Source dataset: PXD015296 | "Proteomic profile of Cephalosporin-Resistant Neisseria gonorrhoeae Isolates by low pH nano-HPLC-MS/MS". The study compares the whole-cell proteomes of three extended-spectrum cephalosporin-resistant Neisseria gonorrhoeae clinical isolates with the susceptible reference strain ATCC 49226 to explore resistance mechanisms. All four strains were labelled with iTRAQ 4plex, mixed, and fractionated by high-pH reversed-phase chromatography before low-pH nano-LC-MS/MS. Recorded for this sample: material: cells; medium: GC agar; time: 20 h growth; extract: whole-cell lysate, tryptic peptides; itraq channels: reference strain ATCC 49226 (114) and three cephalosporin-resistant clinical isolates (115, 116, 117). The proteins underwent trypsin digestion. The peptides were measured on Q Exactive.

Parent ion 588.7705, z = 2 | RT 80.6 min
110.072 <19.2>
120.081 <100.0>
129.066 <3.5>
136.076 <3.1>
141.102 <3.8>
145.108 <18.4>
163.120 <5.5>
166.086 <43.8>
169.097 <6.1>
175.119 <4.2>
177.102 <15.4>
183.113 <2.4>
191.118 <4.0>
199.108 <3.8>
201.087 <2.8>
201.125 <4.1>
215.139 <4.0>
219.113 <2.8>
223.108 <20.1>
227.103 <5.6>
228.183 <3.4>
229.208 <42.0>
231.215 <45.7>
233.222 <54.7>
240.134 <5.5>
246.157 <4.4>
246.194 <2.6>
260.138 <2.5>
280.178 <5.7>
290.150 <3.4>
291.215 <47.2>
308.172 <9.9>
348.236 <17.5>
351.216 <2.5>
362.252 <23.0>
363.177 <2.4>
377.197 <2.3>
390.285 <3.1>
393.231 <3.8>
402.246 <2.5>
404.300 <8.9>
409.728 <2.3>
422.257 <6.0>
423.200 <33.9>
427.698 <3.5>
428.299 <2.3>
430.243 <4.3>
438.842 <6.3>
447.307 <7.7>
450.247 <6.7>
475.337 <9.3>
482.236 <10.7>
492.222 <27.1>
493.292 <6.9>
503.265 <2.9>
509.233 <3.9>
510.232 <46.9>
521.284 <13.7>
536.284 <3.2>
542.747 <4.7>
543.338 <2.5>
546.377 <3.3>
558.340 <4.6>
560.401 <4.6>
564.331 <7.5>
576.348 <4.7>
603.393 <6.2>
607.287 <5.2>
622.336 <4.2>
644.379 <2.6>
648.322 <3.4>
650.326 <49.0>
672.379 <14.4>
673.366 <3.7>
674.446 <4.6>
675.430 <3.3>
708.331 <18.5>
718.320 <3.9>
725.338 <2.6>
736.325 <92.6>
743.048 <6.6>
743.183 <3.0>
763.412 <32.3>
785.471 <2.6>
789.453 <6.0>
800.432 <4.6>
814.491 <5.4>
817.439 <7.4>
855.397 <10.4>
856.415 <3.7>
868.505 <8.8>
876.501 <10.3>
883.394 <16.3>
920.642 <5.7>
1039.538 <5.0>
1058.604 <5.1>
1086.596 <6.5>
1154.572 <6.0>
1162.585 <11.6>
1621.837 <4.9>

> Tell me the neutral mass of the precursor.
1175.526 Da, obtained as 2 × (m/z − 1.00728).

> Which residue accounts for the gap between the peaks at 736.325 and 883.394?
Here the gap is 147.069, a match for phenylalanine (F) with its residue mass of 147.068.

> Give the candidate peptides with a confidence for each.
[iTRAQ4plex]-YDSPEFAGF
Est. probability: 0.99

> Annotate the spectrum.
imm(F) (120.08) | b_5 (736.33) | b_3 (510.23) | y_1 (166.09) | b_2 (423.20) | b_3-H2O (492.22) | y_2 (223.11) | a_5 (708.33) | tag ion (145.11) | b_6 (883.39) | a_3 (482.24) | a_6 (855.40) | b_1 (308.17) | a_1 (280.18) | b_4 (607.29) | b_5-H2O (718.32) | imm(Y) (136.08)